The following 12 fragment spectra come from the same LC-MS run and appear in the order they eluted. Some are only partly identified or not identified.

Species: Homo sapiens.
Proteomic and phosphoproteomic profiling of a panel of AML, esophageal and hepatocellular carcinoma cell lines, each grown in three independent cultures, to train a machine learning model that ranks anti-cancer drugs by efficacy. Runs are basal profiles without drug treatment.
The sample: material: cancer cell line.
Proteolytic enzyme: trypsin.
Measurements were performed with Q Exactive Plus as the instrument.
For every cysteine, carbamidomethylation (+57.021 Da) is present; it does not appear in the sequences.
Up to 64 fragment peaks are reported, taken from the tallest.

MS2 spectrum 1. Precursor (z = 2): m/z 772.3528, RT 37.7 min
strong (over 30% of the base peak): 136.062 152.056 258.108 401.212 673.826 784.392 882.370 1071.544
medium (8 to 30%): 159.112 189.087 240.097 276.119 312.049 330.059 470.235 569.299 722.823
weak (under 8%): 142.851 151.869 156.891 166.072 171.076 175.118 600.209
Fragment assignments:
y(7)-H3PO4+ 784.392
y(10)-H3PO4+ 1071.544
b(3)-H2O+ 258.108
y(7)+ 882.370
y(3)+ 401.212
b(2)+ 189.087
y(4)-H3PO4+ 470.235
y(5)-H3PO4+ 569.299
b(3)+ 276.119
y(1)+ 175.118
b(2)-H2O+ 171.076
Suggested sequence: TSSVSSISQVS[Phospho]PER
ID confidence: high, 99%

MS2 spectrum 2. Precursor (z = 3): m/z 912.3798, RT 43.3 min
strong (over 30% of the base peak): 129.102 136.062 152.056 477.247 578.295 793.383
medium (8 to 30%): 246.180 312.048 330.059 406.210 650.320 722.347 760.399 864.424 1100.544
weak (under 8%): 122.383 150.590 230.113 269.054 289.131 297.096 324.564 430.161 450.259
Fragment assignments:
y(5)+ 578.295
b(8)+ 793.383
y(4)+ 477.247
b(9)+ 864.424
y(3)+ 406.210
b(7)+ 722.347
y(7)-H3PO4+ 760.399
y(2)+ 246.180
b(6)-NH3++ 289.131
int(TQ) 230.113
Suggested sequence: KGGSYTQAASSDSAQGS[Phospho]DVS[Phospho]LTACKV
ID confidence: very low, 30%
Lower-ranked matches: KGGSYTQAASSDS[Phospho]AQGSDVS[Phospho]LTACKV (very low, 15%); KGGSYTQAAS[Phospho]SDSAQGSDVS[Phospho]LTACKV (very low, 15%); KGGSYTQAASS[Phospho]DSAQGSDVS[Phospho]LTACKV (very low, 15%)
Localization is not certain.

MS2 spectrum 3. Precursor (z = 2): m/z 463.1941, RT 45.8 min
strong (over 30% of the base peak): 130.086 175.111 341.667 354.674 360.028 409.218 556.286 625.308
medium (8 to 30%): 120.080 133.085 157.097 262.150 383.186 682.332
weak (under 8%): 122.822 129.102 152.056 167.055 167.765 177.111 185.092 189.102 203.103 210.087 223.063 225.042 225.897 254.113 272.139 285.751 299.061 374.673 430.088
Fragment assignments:
y(5)-H3PO4+ 625.308
y(3)+ 409.218
y(4)+ 556.286
y(2)+ 262.150
Imm-F 120.080
b(2)-H2O+ 185.092
b(2)+ 203.103
Suggested sequence: TTS[Phospho]FFSR
ID confidence: fairly high, 95%

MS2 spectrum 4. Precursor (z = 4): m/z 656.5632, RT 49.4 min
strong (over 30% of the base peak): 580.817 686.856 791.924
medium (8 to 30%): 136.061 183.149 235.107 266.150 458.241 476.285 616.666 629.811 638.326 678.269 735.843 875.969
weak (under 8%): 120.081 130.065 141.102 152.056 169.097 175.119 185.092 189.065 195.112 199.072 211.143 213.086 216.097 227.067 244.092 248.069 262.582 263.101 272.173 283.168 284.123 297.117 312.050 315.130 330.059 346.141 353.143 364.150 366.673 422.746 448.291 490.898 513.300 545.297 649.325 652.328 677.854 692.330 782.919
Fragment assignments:
y(13)-H3PO4++ 686.856
y(11)-H3PO4++ 580.817
y(15)-H3PO4++ 791.924
int(APP) 266.150
y(12)-H3PO4++ 638.326
y(17)-H3PO4++ 875.969
a(2)+ 235.107
y(13)++ 735.843
int(PL-CO) 183.149
y(11)++ 629.811
int(PPAPL) 476.285
b(6)+ 678.269
int(PD) 213.086
y(10)-H3PO4++ 545.297
y(18)+++ 649.325
y(1)+ 175.119
y(13)+++ 490.898
y(4)++ 283.168
y(7)-H3PO4++ 422.746
b(2)+ 263.101
int(TN) 216.097
int(PP) 195.112
int(AP-CO) 141.102
int(NEA) 315.130
int(PL) 211.143
Imm-F 120.081
int(NEA-H2O) 297.117
int(NE) 244.092
int(AP) 169.097
int(PDA) 284.123
b(3)+ 364.150
int(SP) 185.092
b(3)-H2O+ 346.141
Suggested sequence: DFTNEAPPAPLPDASASPLS[Phospho]PHRR
ID confidence: medium, 80%
Lower-ranked matches: DFTNEAPPAPLPDASAS[Phospho]PLSPHRR (very low, 10%)
Localization is not certain.

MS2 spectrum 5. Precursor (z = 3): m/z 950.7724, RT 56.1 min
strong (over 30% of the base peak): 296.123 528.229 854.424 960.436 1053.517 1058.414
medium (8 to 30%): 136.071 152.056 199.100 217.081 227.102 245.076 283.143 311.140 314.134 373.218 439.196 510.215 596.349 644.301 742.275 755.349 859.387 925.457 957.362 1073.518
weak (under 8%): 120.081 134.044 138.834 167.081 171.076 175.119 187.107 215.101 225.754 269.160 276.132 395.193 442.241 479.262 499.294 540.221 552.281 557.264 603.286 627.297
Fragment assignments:
b(11)+ 1053.517
int(PESVD) 528.229
y(9)+ 1058.414
b(9)+ 854.424
y(9)-H3PO4+ 960.436
int(PES-H2O) 296.123
y(8)+ 957.362
b(8)+ 755.349
y(3)+ 373.218
int(PES) 314.134
y(10)-H3PO4+ 1073.518
int(PE) 227.102
b(10)+ 925.457
y(8)-H3PO4+ 859.387
y(6)+ 742.275
y(6)-H3PO4+ 644.301
int(ES) 217.081
int(PESVDV) 627.297
y(1)+ 175.119
y(5)-H3PO4+ 557.264
y(4)-H3PO4+ 442.241
y(4)+ 540.221
b(6)-H2O+ 479.262
int(SV) 187.107
int(VD) 215.101
Suggested sequence: APSAGLEEVAQPESVDVITSQSDS[Phospho]PTR
ID confidence: fairly high, 90%

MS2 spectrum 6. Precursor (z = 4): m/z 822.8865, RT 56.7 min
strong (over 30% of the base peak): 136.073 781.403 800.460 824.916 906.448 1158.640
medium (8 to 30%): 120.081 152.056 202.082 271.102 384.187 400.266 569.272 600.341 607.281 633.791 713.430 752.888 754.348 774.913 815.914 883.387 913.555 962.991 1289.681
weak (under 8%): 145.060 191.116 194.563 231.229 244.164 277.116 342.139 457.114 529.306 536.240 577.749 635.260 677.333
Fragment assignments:
y(16)++ 824.916
y(17)++ 906.448
y(11)+ 1158.640
y(15)++ 781.403
Imm-Y 136.073
y(7)+ 800.460
b(3)-H3PO4+ 271.102
y(5)+ 600.341
Imm-F 120.081
y(18)++ 962.991
b(4)-H3PO4+ 384.187
y(8)+ 913.555
b(12)-H3PO4++ 633.791
y(6)+ 713.430
b(2)+ 202.082
y(12)+ 1289.681
y(16)-H2O++ 815.914
b(11)-H3PO4++ 569.272
y(14)++ 752.888
y(3)+ 400.266
int(PTHEAA) 607.281
int(FE) 277.116
y(4)+ 529.306
y(2)+ 244.164
int(SG) 145.060
Suggested sequence: SNS[Phospho]IPTHEAAFELYSGSQMGSTLSLAERPK
ID confidence: fairly high, 90%
Lower-ranked matches: SNSIPT[Phospho]HEAAFELYSGSQMGSTLSLAERPK (very low, 10%)
Localization is not certain.

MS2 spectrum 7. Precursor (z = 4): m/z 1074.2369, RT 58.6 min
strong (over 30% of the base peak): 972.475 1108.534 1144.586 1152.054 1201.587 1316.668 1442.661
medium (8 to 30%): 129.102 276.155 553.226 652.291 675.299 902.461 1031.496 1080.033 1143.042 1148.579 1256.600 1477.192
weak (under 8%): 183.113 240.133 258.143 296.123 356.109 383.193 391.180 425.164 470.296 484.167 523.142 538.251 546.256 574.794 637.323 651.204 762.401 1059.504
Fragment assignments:
y(22)++ 1152.054
b(10)-H3PO4+ 1144.586
y(12)+ 1316.668
y(21)++ 1108.534
y(23)++ 1201.587
y(18)++ 972.475
b(9)-H3PO4+ 1031.496
y(10)+ 1148.579
y(22)-H2O++ 1143.042
b(6)-H3PO4+ 675.299
b(8)-H3PO4+ 902.461
y(2)+ 276.155
y(1)-H2O+ 129.102
y(24)-H2O++ 1256.600
y(20)++ 1080.033
y(2)-H2O+ 258.143
y(4)+ 538.251
y(3)+ 391.180
y(10)++ 574.794
b(4)-H3PO4+ 383.193
int(PS[Phospho]EEQ) 651.204
y(5)+ 637.323
int(KVEL) 470.296
int(PS[Phospho]EE) 523.142
b(5)-H3PO4+ 546.256
b(2)-H3PO4+ 183.113
Suggested sequence: LS[Phospho]AEYEKVELPS[Phospho]EEQVSGSQGPSEEKPAPLATEVFDEK
ID confidence: fairly high, 85%

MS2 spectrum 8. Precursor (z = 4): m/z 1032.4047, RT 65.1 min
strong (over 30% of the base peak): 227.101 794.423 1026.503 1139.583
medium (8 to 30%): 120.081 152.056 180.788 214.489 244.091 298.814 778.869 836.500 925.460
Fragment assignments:
y(7)+ 794.423
y(9)+ 1026.503
y(10)+ 1139.583
int(PE) 227.101
y(8)+ 925.460
b(2)+ 244.091
Imm-F 120.081
Suggested sequence: DQCCS[Phospho]GKGDM[Oxidation]SDEDDENEFFDAPEIITMPENLGHK
ID confidence: very low, 30%
Lower-ranked matches: DQCCSGKGDM[Oxidation]S[Phospho]DEDDENEFFDAPEIITMPENLGHK (very low, 25%)
Localization is not certain.

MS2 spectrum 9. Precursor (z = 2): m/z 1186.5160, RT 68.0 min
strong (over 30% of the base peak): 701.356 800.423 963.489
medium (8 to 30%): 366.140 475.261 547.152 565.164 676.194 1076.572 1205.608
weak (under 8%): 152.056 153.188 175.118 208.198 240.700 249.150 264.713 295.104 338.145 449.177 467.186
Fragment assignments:
y(6)+ 701.356
y(8)+ 963.489
y(7)+ 800.423
y(10)+ 1205.608
b(5)-H2O+ 547.152
y(9)+ 1076.572
b(4)-H3PO4+ 366.140
b(6)-H2O+ 676.194
b(5)+ 565.164
y(4)+ 475.261
b(5)-H3PO4+ 467.186
y(1)+ 175.118
b(3)-H3PO4+ 295.104
Suggested sequence: [Gln->pyro-Glu]-QNS[Phospho]ATESADSIEIYVPEAQTR
ID confidence: fairly high, 95%

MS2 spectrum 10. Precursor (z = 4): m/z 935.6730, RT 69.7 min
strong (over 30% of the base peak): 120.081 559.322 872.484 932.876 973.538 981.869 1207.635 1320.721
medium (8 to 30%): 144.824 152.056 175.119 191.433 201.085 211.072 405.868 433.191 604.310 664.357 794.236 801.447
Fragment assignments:
b(17)++ 981.869
y(5)+ 559.322
y(9)+ 973.538
y(8)+ 872.484
Imm-F 120.081
b(17)-H3PO4++ 932.876
y(7)+ 801.447
int(AE) 201.085
y(1)+ 175.119
Suggested sequence: S[Phospho]RAPGPRDTDDDEEEPDPYGFIVQTAEIAEIAR
ID confidence: low, 40%
Lower-ranked matches: SRAPGPRDT[Phospho]DDDEEEPDPYGFIVQTAEIAEIAR (very low, 15%)
Localization is not certain.

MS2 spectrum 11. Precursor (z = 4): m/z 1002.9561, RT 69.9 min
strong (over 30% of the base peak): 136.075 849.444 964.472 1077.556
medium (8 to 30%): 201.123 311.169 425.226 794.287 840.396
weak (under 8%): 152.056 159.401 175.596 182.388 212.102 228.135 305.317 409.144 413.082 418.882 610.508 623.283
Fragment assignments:
y(7)+ 849.444
y(8)+ 964.472
Imm-Y 136.075
y(9)+ 1077.556
int(SL) 201.123
y(7)++ 425.226
b(3)-H3PO4+ 311.169
int(PN) 212.102
b(2)+ 228.135
b(3)+ 409.144
Suggested sequence: VQT[Phospho]PPWHPPGAPS[Phospho]PGLLQDSDSLSGSYLDPNYQSIK
ID confidence: very low, 25%
Lower-ranked matches: VQT[Phospho]PPWHPPGAPSPGLLQDSDSLS[Phospho]GSYLDPNYQSIK (very low, 5%); VQT[Phospho]PPWHPPGAPSPGLLQDSDS[Phospho]LSGSYLDPNYQSIK (very low, 5%); VQT[Phospho]PPWHPPGAPSPGLLQDS[Phospho]DSLSGSYLDPNYQSIK (very low, 5%)
Localization is not certain.

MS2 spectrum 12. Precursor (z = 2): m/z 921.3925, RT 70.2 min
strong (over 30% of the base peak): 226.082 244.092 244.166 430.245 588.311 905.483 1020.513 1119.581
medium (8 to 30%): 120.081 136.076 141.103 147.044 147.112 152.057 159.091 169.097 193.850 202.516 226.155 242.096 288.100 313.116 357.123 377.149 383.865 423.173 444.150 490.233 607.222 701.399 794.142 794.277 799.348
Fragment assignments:
y(9)+ 1020.513
y(2)+ 244.166
y(5)+ 588.311
y(8)+ 905.483
y(10)+ 1119.581
y(3)+ 430.245
b(3)-H3PO4+ 244.092
y(6)+ 701.399
y(2)-H2O+ 226.155
Imm-W 159.091
Imm-Y 136.076
y(1)+ 147.112
Imm-F 120.081
Suggested sequence: SSS[Phospho]MSYVDGFIGTWPK
ID confidence: very low, 35%
Lower-ranked matches: SSSMS[Phospho]YVDGFIGTWPK (very low, 25%); SS[Phospho]SMSYVDGFIGTWPK (very low, 20%); S[Phospho]SSMSYVDGFIGTWPK (very low, 20%)
Localization is not certain.